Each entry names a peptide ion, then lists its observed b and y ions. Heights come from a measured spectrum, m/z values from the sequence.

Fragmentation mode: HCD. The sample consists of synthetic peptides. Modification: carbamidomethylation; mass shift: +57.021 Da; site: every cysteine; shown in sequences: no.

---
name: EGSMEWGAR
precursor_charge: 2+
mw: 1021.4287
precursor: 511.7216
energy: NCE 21
peak_list:
  - [175.119, 7, "y1"]
  - [187.071, 4, "b2"]
  - [246.156, 7, "y2"]
  - [274.103, 5, "b3"]
  - [303.178, 67, "y3"]
  - [375.174, 8, "y6^2"]
  - [405.144, 2, "b4"]
  - [418.690, 6, "y7^2"]
  - [489.257, 100, "y4"]
  - [534.186, 4, "b5"]
  - [618.299, 52, "y5"]
  - [720.266, 1, "b6"]
  - [749.340, 12, "y6"]
  - [836.372, 10, "y7"]
  - [893.393, 3, "y8"]

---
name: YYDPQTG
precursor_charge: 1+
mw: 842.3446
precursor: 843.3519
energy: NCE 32
peak_list:
  - [305.146, 8, "y3"]
  - [327.134, 6, "b2"]
  - [402.198, 100, "y4"]
  - [442.161, 19, "b3"]
  - [517.225, 11, "y5"]
  - [539.214, 4, "b4"]
  - [667.272, 4, "b5"]
  - [768.320, 4, "b6"]

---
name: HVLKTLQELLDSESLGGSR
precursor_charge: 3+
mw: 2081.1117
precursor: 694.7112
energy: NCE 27
peak_list:
  - [175.119, 7, "y1"]
  - [237.135, 34, "b2"]
  - [350.219, 7, "b3"]
  - [376.194, 24, "y4"]
  - [410.756, 7, "b7^2"]
  - [475.277, 21, "b8^2"]
  - [489.278, 10, "y5"]
  - [531.819, 48, "b9^2"]
  - [567.293, 3, "y11^2"]
  - [576.310, 34, "y6"]
  - [579.361, 7, "b5"]
  - [588.361, 21, "b10^2"]
  - [645.874, 31, "b11^2"]
  - [692.445, 3, "b6"]
  - [705.353, 24, "y7"]
  - [753.912, 10, "b13^2"]
  - [792.385, 45, "y8"]
  - [882.481, 10, "b16^2"]
  - [907.412, 100, "y9"]
  - [923.499, 21, "y17^2"]
  - [949.547, 7, "b8"]
  - [973.034, 3, "y18^2"]
  - [1020.496, 52, "y10"]
  - [1062.631, 7, "b9"]
  - [1133.580, 14, "y11"]
  - [1262.622, 10, "y12"]